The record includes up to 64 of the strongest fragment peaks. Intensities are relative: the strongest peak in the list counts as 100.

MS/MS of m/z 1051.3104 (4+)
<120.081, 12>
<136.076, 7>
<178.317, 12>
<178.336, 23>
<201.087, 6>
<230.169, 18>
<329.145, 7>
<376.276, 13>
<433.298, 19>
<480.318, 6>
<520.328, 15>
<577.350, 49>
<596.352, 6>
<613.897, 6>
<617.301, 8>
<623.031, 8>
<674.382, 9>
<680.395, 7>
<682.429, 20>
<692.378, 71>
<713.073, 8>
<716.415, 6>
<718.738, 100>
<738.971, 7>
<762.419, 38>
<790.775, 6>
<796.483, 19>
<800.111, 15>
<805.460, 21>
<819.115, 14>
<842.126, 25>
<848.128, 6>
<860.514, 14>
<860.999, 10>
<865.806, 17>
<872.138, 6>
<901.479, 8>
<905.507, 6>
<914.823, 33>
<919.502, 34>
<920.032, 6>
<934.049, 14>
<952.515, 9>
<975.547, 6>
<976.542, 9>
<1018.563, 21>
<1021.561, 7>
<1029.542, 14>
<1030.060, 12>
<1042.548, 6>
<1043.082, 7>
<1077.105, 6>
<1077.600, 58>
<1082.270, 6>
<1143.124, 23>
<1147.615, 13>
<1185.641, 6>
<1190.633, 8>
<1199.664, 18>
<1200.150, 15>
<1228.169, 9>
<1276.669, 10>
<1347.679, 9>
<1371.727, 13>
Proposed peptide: [TMT6plex]-TIGTK[TMT6plex]PVAHIDQFTADMLGSAELAEEVNLN[Deamidated]GSGK[TMT6plex]
How sure: firm, 99%
Modifications: a TMT 6/10/11-plex tag on the N-terminus, a TMT 6/10/11-plex tag on K5, deamidation on N30 and a TMT 6/10/11-plex tag on K34
Chemical formula: C175[13C]12H304N43[15N]3O60S
Bonds covered: 25 of 33
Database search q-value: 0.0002
From protein: T-complex protein 1 subunit delta (CCT4, P50991)
Protein positions: 339-372
Protein's organism: Homo sapiens
Precursor neutral mass: 4201.212 Da
Residues the ladder does not order: T1-K5, P6-A8, T14-A15, A21-E22
Fragment assignments:
y1	376.276
y2	433.298
y3	520.328
y4	577.350
y5	692.378
y6	805.460
y7	919.502
y8	1018.563
y9	1147.615
y10	1276.669
y11	1347.679
b5²⁺	480.318
b8²⁺	613.897
b9²⁺	682.429
b10²⁺	738.971
b11²⁺	796.483
b12²⁺	860.514
b13²⁺	934.049
b13³⁺	623.031
b15³⁺	680.395
b16²⁺	1077.600
b16³⁺	718.738
b17²⁺	1143.124
b17³⁺	762.419
b18²⁺	1199.664
b18³⁺	800.111
b19²⁺	1228.169
b19³⁺	819.115
b20³⁺	848.128
b22²⁺	1371.727
b22³⁺	914.823
b23³⁺	952.515
AE internal	201.087
imm(F)	120.081
cleaved tag	230.169

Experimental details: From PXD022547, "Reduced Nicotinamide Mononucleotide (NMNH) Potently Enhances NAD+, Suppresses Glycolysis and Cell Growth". The sample under study is from Homo sapiens. The sample: material: cultured cells. Proteolytic enzyme: trypsin. Fragment spectra were generated by HCD and measured on Orbitrap Fusion Lumos.